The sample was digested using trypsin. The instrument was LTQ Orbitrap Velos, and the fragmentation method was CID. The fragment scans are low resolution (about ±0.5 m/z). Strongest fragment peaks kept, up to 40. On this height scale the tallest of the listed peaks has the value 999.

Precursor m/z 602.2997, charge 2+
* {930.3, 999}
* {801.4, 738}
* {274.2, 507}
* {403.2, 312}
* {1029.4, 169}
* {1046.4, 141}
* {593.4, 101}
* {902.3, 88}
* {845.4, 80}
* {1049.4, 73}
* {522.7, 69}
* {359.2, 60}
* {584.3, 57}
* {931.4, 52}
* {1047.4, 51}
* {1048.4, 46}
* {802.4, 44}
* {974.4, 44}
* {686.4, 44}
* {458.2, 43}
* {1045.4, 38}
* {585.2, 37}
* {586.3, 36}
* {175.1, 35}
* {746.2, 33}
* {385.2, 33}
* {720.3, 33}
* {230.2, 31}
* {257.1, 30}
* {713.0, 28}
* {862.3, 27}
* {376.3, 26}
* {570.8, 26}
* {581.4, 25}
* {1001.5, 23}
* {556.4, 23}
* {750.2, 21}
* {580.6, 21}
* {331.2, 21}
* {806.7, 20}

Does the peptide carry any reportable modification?
Yes, the peptide is modified: a TMT 6/10/11-plex tag on the N-terminus and N-ethylmaleimide on C3.

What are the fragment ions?
y(1) = 175.1 | y(2) = 274.2 | y(3) = 403.2 | y(6) = 845.4 | b(1) = 359.2 | b(2) = 458.2 | b(3) = 686.4 | b(4) = 801.4 | b(5) = 930.3 | b(6) = 1029.4 | y(2)-17 = 257.1 | y(3)-18 = 385.2 | a(1) = 331.2 | a(5) = 902.3 | a(6) = 1001.5 | prec-18^2 = 593.4 | b(4) M+1 = 802.4 | b(5) M+1 = 931.4

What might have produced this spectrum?
(+229.16)-EVC(+125.05)DEVR
Confidence: firm, 99%
Lower-ranked matches: none